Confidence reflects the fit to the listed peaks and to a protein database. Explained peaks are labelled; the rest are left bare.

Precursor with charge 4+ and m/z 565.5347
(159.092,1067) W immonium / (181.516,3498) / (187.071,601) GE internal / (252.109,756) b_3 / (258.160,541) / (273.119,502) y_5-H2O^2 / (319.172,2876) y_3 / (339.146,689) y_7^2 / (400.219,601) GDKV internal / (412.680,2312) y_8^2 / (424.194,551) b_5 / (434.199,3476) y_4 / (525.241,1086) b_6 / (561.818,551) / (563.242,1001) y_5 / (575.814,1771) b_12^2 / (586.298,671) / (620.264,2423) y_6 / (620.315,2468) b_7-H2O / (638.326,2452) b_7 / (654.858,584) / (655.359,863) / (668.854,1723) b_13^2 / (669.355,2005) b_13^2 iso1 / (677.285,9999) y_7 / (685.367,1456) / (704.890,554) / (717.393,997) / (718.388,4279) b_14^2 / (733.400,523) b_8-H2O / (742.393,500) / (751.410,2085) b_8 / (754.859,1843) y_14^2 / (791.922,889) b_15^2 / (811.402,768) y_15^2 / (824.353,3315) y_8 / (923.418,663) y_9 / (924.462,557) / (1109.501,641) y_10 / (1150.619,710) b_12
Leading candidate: GGHTATLIGDKVWVFGGEDGSR
Reliability: very high
Mods: none
Theoretical neutral mass: 2258.1080 Da
Precursor error: +0.8 ppm
Intensity explained: 83%
Backbone bonds with an ion: 13 of 21
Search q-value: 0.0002
Protein's organism: Chlamydomonas reinhardtii
Residues whose order the peaks leave open: G1-H3, T4-A5, G9-V12, G20-R22

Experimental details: The sample was obtained from Chlamydomonas reinhardtii. Experimental condition: strain: CC-4422 (dhc1b-3, mt+); genotype: dhc1b-3 temperature-sensitive dynein-2 heavy chain mutant; material: cilia; treatment: 34 °C for 10 hours, in situ DSSO cross-linking; medium: Tris-acetate-phosphate (TAP); extract: DSSO cross-linked peptides, size exclusion chromatography fraction; fraction: SEC C4. Proteins were cut into peptides with trypsin. Instrument: Orbitrap Eclipse.